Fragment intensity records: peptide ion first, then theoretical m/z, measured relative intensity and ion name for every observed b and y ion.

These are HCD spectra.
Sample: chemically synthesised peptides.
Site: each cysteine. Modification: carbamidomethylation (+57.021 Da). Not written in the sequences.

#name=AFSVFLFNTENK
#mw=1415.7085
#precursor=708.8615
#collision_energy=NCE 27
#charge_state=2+
ProductMz,Int.,Annotation
147.11,45,y(1)
219.11,687,b(2)
261.16,238,y(2)
306.14,546,b(3)
376.68,3,y(6) 2+
390.20,76,y(3)
405.21,159,b(4)
433.22,8,y(7) 2+
491.25,162,y(4)
506.76,82,y(8) 2+
552.28,56,b(5)
556.29,16,y(9) 2+
599.81,9,y(10) 2+
605.29,329,y(5)
665.37,41,b(6)
673.34,9,y(11) 2+
752.36,710,y(6)
812.43,8,b(7)
865.44,553,y(7)
926.48,4,b(8)
1012.51,999,y(8)
1027.52,4,b(9)
1111.58,165,y(9)
1198.61,414,y(10)
1345.68,5,y(11)

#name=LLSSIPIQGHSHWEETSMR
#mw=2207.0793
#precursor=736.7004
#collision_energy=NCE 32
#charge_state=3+
ProductMz,Int.,Annotation
175.12,48,y(1)
227.18,238,b(2)
314.21,52,b(3)
401.24,36,b(4)
494.24,44,y(4)
623.28,79,y(5)
678.79,41,y(11) 2+
742.82,86,y(12) 2+
752.32,61,y(6)
799.36,37,y(13) 2+
847.89,999,y(14) 2+
904.43,56,y(15) 2+
938.40,105,y(7)
947.95,29,y(16) 2+
991.46,288,y(17) 2+
1048.00,32,y(18) 2+
1075.46,78,y(8)
1162.49,76,y(9)
1356.57,96,y(11)
1484.63,33,y(12)

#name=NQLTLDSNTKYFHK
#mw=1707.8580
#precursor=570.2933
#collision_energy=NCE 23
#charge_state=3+
ProductMz,Int.,Annotation
147.11,24,y(1)
243.11,351,b(2)
284.17,8,y(2)
356.19,104,b(3)
412.23,4,y(6) 2+
431.24,7,y(3)
457.24,20,b(4)
469.25,5,y(7) 2+
512.76,45,y(8) 2+
558.29,11,b(10) 2+
570.28,999,y(9) 2+
594.30,13,y(4)
626.82,145,y(10) 2+
677.34,547,y(11) 2+
685.35,7,b(6)
733.89,813,y(12) 2+
781.88,8,b(13) 2+
797.91,20,y(13) 2+
1024.52,5,y(8)
1139.55,5,y(9)

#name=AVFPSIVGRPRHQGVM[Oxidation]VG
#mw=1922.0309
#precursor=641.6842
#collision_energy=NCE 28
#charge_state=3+
ProductMz,Int.,Annotation
171.11,232,b(2)
175.11,35,y(2)
318.18,60,b(3)
322.14,10,y(3)
415.23,7,b(4)
605.32,21,y(11) 2+
654.85,63,y(12) 2+
711.39,61,y(13) 2+
723.41,33,b(13) 2+
751.92,11,b(14) 2+
754.91,221,y(14) 2+
771.44,290,b(8)
801.45,15,b(15) 2+
803.44,999,y(15) 2+
874.97,37,b(16) 2+
876.97,382,y(16) 2+
899.45,15,y(8)
926.50,19,y(17) 2+

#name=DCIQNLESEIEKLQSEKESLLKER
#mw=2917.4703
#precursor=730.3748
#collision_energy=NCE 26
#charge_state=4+
ProductMz,Int.,Annotation
175.12,24,y(1)
276.06,788,b(2)
304.16,10,y(2)
373.23,17,y(6) 2+
389.15,209,b(3)
432.26,12,y(3)
437.75,8,y(7) 2+
501.80,18,y(8) 2+
517.21,67,b(4)
529.97,10,y(13) 3+
545.34,14,y(4)
572.99,7,y(14) 3+
609.84,24,y(10) 2+
610.68,20,y(15) 3+
631.25,32,b(5)
653.70,15,y(16) 3+
673.87,20,y(11) 2+
682.71,92,y(17) 3+
725.72,320,y(18) 3+
744.33,42,b(6)
745.46,10,y(6)
763.42,200,y(19) 3+
794.46,13,y(13) 2+
801.43,602,y(20) 3+
844.12,999,y(21) 3+
858.98,34,y(14) 2+
874.50,14,y(7)
881.81,831,y(22) 3+
915.52,23,y(15) 2+
980.04,9,y(16) 2+
1023.56,35,y(17) 2+
1088.08,30,y(18) 2+
1144.62,14,y(19) 2+
1201.64,16,y(20) 2+

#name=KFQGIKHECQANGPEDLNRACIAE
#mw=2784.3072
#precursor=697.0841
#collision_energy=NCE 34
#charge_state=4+
ProductMz,Int.,Annotation
148.06,999,y(1)
219.10,584,y(2)
332.18,34,y(3)
404.23,49,b(3)
484.77,31,b(8) 2+
500.25,28,b(13) 3+
564.78,39,b(9) 2+
574.33,70,b(5)
628.81,153,b(10) 2+
664.33,211,b(11) 2+
719.35,43,y(6)
721.35,208,b(12) 2+
741.70,49,b(19) 3+
749.86,292,b(13) 2+
765.37,92,b(20) 3+
818.72,483,b(21) 3+
833.39,114,y(7)
856.41,81,b(22) 3+
862.91,60,b(15) 2+
880.09,42,b(23) 3+
920.43,74,b(16) 2+
946.48,44,y(8)
1227.57,41,b(21) 2+

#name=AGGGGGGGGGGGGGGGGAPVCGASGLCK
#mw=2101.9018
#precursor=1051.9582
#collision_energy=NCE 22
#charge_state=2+
ProductMz,Int.,Annotation
147.11,34,y(1)
307.14,176,y(2)
477.25,126,y(4)
564.28,220,y(5)
585.24,27,b(10)
635.32,32,y(6)
642.26,27,b(11)
692.34,142,y(7)
699.28,45,b(12)
813.32,36,b(14)
845.38,30,y(21) 2+
852.37,383,y(8)
870.34,27,b(15)
873.89,138,y(22) 2+
902.40,126,y(23) 2+
927.37,33,b(16)
930.91,81,y(24) 2+
959.42,137,y(25) 2+
984.39,81,b(17)
987.93,304,y(26) 2+
1048.49,999,y(10)
1055.42,639,b(18)
1119.53,94,y(11)
1176.55,76,y(12)
1233.57,101,y(13)
1251.55,290,b(20)
1290.59,64,y(14)
1347.61,99,y(15)
1404.64,95,y(16)
1411.58,103,b(21)
1461.66,41,y(17)
1518.68,99,y(18)
1539.64,116,b(23)
1575.70,41,y(19)
1626.67,102,b(24)
1632.72,30,y(20)
1796.77,73,b(26)

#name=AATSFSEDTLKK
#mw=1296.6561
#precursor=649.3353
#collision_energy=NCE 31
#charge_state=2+
ProductMz,Int.,Annotation
143.08,364,b(2)
147.11,276,y(1)
244.13,213,b(3)
275.21,157,y(2)
484.26,215,y(8) 2+
489.34,144,y(4)
527.77,278,y(9) 2+
578.30,999,y(10) 2+
604.37,138,y(5)
613.82,260,y(11) 2+
733.41,160,y(6)
820.44,859,y(7)
967.51,602,y(8)
1054.54,649,y(9)
1155.59,321,y(10)

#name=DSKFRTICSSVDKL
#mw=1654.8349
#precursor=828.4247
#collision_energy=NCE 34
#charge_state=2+
ProductMz,Int.,Annotation
260.20,999,y(2)
375.22,456,y(3)
698.83,401,b(12) 2+
762.88,195,b(13) 2+
770.91,218,y(13) 2+
848.46,286,b(7)
1182.56,280,b(10)
1281.63,499,b(11)
1396.65,649,b(12)

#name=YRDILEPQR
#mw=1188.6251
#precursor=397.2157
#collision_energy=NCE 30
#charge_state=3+
ProductMz,Int.,Annotation
175.12,220,y(1)
200.62,204,y(3) 2+
218.10,29,b(3) 2+
274.64,8,b(4) 2+
303.18,116,y(2)
320.17,21,b(2)
400.23,999,y(3)
435.20,421,b(3)
529.27,171,y(4)
548.28,567,b(4)
642.36,26,y(5)
661.37,353,b(5)
790.41,57,b(6)

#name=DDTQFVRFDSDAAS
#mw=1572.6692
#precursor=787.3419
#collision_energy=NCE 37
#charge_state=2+
ProductMz,Int.,Annotation
106.05,298,y(1)
177.09,399,y(2)
231.06,748,b(2)
332.11,315,b(3)
460.17,189,b(4)
607.24,255,b(5)
706.30,33,b(6)
862.41,276,b(7)
868.38,439,y(8)
967.45,180,y(9)
1009.47,144,b(8)
1114.52,206,y(10)
1124.50,356,b(9)
1211.53,166,b(10)
1242.57,54,y(11)
1326.56,999,b(11)
1397.60,138,b(12)